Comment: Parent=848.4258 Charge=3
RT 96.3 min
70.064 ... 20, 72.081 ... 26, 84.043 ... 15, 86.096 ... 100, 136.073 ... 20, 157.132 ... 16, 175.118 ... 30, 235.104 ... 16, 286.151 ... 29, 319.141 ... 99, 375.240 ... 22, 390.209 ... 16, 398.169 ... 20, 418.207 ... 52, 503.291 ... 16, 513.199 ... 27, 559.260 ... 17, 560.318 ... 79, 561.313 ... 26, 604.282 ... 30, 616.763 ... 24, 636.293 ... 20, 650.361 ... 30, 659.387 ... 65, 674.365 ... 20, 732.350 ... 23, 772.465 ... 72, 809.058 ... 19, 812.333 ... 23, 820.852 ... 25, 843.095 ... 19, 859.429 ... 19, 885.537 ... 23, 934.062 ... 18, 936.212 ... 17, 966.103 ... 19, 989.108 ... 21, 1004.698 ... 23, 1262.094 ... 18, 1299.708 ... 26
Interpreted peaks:
70.064: Imm-P
72.081: Imm-V
84.043: Imm-Q-NH3
86.096: Imm-L/I
136.073: Imm-Y
175.118: y(1)
319.141: b(3)
375.240: y(3)
418.207: b(4)
503.291: y(4)
513.199: int. SFDY
560.318: y(5)
604.282: b(5)
650.361: y(12)++
659.387: y(6)
732.350: b(6)
772.465: y(7)
885.537: y(8)
1299.708: y(12)
Hits:
#1 GNFVWQSFDYPTDTILVGQSLR [0.99]
Modifications: none
Elemental formula: C117H171N29O35
Monoisotopic mass: 2542.2492 Da
Precursor mass error: +2.5 ppm
Bond coverage: 12 of 21
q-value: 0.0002
Precursor neutral mass: 2542.256 Da

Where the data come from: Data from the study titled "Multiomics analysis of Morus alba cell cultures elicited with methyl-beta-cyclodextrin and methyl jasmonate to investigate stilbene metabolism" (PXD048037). Taxon: Morus alba. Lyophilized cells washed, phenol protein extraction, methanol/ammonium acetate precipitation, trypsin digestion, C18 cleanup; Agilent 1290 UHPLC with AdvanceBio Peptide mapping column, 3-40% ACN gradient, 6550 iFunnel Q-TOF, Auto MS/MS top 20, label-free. Sample details: material: suspension culture cells; extract: total protein, phenol extraction, tryptic digest; time: 48 h. The peptides result from digestion with trypsin. Measured on 6550 iFunnel Q-TOF LC/MS (CID).